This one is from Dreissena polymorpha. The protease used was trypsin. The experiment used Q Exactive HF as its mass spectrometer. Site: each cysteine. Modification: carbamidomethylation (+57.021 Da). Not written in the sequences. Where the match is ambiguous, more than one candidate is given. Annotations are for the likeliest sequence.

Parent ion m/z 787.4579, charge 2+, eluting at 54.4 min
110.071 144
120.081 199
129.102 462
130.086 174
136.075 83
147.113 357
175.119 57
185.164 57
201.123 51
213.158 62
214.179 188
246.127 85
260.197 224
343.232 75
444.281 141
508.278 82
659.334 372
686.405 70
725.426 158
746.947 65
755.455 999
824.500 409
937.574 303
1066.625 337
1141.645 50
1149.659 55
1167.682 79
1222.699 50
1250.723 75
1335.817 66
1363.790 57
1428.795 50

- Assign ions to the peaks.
  y1 +K	147.113
y2 +L	260.197
y4 +TM[+15.9949]	508.278
b2 +VL	213.158
b6	725.426
b7 +V	824.500
b8 +I	937.574
b9 +E	1066.625
b10 +T	1167.682
y1-H2O	129.102
y1-NH3	130.086
y3-CH4SO	343.232
y4-CH4SO	444.281
y6-CH4SO	686.405
y10-CH4SO	1141.645
b10-H2O	1149.659
b12-CH4SO	1363.790
a2	185.164
parent-CH4SO(2+)	755.455

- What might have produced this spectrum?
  {"VLRNELVIETM[+15.9949]LK": "85%", "another sequence or form": "15%"}

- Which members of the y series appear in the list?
  y1, y2 and y4.

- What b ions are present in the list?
  b2, b6, b7, b8, b9 and b10.